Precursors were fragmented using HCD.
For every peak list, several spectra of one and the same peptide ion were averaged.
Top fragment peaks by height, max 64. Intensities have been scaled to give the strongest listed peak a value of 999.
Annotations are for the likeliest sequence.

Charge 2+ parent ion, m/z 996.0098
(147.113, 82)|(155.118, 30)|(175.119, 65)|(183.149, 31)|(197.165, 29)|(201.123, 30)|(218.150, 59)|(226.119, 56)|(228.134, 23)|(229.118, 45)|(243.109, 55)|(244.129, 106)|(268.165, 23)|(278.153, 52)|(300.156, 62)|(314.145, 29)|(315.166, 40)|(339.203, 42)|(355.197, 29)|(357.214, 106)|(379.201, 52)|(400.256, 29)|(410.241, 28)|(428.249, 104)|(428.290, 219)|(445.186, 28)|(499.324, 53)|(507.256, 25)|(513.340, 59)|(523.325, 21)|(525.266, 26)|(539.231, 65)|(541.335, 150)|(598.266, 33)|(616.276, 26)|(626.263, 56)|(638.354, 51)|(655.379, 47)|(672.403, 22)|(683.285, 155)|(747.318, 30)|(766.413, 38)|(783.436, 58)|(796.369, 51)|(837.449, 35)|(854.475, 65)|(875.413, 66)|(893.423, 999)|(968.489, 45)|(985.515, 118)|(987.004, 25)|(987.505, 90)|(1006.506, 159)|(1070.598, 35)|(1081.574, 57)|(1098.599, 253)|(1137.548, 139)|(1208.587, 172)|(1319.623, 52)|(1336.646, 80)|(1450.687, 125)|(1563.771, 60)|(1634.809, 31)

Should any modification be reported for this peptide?
Reportable modification: yes; carbamidomethylation on C15.

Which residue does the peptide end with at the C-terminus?
K, lysine.

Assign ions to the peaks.
147.113 → y1 +K
278.153 → y2 +M
379.201 → y3 +T
539.231 → y4 +C[+57.0215]
626.263 → y5 +S
683.285 → y6 +G
796.369 → y7 +L
893.423 → y8 +P
1006.506 → y9 +I
1137.548 → y10 +M
1208.587 → y11 +A
1336.646 → y12 +Q
1450.687 → y13 +N
1563.771 → y14 +L
1634.809 → y15 +A
244.129 → b2 +KD
357.214 → b3 +L
428.249 → b4 +A
541.335 → b5 +L
655.379 → b6 +N
783.436 → b7 +Q
854.475 → b8 +A
985.515 → b9 +M
1098.599 → b10 +I
875.413 → y8-H2O
1319.623 → y12-NH3
226.119 → b2-H2O
339.203 → b3-H2O
410.241 → b4-H2O
523.325 → b5-H2O
638.354 → b6-NH3
766.413 → b7-NH3
837.449 → b8-NH3
968.489 → b9-NH3
1081.574 → b10-NH3
400.256 → a4
513.340 → a5
1070.598 → a10
987.004 → p-H2O 2+
987.505 → p-NH3 2+
201.123 → int DL-CO
228.134 → int LN
229.118 → int DL
243.109 → int NQ
268.165 → int PLG
300.156 → int DLA
314.145 → int NQA
355.197 → int PLGS
445.186 → int NQAM
616.276 → int PLGSC[+57.0215]T

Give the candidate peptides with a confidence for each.
KDLALNQAMIPLGSC[+57.0215]TMK
Probability: 0.99

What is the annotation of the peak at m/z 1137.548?
The m/z 1137.548 peak is y10, meaning the last 10 residues (MIPLGSCTMK), charge 1+.